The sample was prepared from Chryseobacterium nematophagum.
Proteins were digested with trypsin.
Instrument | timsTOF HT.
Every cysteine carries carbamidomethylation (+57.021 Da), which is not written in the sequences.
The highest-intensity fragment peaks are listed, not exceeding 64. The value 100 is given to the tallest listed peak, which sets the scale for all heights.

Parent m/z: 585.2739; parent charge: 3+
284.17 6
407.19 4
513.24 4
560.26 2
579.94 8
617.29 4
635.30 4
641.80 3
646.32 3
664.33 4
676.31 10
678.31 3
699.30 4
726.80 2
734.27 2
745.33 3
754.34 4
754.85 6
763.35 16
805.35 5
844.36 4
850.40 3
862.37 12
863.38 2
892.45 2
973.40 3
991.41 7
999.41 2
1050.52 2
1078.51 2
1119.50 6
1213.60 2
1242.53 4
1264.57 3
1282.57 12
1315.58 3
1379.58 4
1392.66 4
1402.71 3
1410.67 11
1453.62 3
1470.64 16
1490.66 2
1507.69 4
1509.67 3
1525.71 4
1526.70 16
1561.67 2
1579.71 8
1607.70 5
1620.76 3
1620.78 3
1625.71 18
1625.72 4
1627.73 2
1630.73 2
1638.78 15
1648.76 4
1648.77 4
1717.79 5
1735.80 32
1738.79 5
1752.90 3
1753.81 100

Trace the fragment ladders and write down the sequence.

The precursor, m/z 585.2739 with charge state 3+, has neutral mass 1752.800 Da.

y ladder from the C-terminus, baseline water + proton = 19.018:
y2 284.17: +265.15 = maybe H + K; order not shown
y4 513.24: +229.07 = maybe D + N; order not shown
y5 676.31: +163.07 = Y
y6 805.35: +129.04 = E
y7 862.37: +57.02 = G
y8 991.41: +129.04 = E
y9 1119.50: +128.09 = K
y10 1282.57: +163.07 = Y
y11 1410.67: +128.10 = K
y12 1525.71: +115.04 = D
y13 1638.78: +113.07 = L/I
Remainder from the last y ion to MH+: 115.03 = D

b series, read from the N-terminus, starting from a proton (1.007):
b? 635.30: +634.29 = an open gap
b? 892.45: +257.15 = maybe E + K, or R + T; order not shown
b? 1078.51: +186.06 = maybe W, or A + D, or E + G; order not shown
b? 1470.64: +392.13 = an open gap
b? 1607.70: +137.06 = H
Delta mass, final b ion to full peptide (MH+ minus water): 128.10 = K

Together the steps give DLDKYKEGEY[229.07]HK, with each open stretch written as its mass. L stands for leucine or isoleucine, which have the same mass.

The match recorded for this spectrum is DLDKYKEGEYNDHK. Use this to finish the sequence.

229.07: ND, 229.070 by calculation
Calculated mass 1752.795 Da; observed 1752.800 Da.

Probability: 99%
Fragment ions: y2 = 284.17; y4 = 513.24; y9^2+ = 560.26; b5-H2O = 617.29; b5 = 635.30; y10^2+ = 641.80; y5 = 676.31; b11^2+ = 678.31; y12-H2O^2+ = 754.34; y12-NH3^2+ = 754.85; y12^2+ = 763.35; y6 = 805.35; y7-H2O = 844.36; y7 = 862.37; b7 = 892.45; y8-H2O = 973.40; y8 = 991.41; a9 = 1050.52; b9 = 1078.51; y9 = 1119.50; y10-H2O = 1264.57; y10 = 1282.57; y11-H2O = 1392.66; y11 = 1410.67; b12-NH3 = 1453.62; b12 = 1470.64; y12-H2O = 1507.69; y12 = 1525.71; a13 = 1579.71; b13 = 1607.70; y13-H2O = 1620.76; y13 = 1638.78; parent = 1753.81